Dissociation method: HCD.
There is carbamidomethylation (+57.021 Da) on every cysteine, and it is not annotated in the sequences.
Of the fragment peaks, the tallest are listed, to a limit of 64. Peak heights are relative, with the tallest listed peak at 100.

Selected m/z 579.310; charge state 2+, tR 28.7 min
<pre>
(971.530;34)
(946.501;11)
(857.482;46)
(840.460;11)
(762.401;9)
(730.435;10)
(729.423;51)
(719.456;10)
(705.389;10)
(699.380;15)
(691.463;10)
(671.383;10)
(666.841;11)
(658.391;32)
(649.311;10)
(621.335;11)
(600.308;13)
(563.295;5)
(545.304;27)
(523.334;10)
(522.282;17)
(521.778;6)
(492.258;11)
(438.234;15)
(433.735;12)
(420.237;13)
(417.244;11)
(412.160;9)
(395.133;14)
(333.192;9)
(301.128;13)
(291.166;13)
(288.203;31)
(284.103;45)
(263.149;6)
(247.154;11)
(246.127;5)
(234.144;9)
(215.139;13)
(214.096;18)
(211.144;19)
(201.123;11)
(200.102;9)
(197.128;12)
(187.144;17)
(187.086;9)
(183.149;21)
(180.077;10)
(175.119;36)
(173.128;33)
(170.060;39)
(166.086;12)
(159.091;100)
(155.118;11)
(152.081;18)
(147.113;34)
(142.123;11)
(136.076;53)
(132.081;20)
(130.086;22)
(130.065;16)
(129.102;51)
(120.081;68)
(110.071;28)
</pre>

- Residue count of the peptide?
  The peptide is 9 residues long.

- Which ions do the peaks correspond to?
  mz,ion
175.119,y1 +R
288.203,y2 +L
417.244,y3 +E
545.304,y4 +Q
658.391,y5 +L
729.423,y6 +A
857.482,y7 +Q
971.530,y8 +N
301.128,b2 +WN
840.460,y7-17
420.237,y7-18^2+
284.103,b2-17
412.160,b3-17
159.091,immonium W

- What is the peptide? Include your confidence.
  WNQALQELR
P(correct): 99%
Could also be: none

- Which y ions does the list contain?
  y1, y2, y3, y4, y5, y6, y7 and y8.

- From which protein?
  Fibroblast growth factor-binding protein 2 (FGFBP2, Q9BYJ0), residues 92 to 100.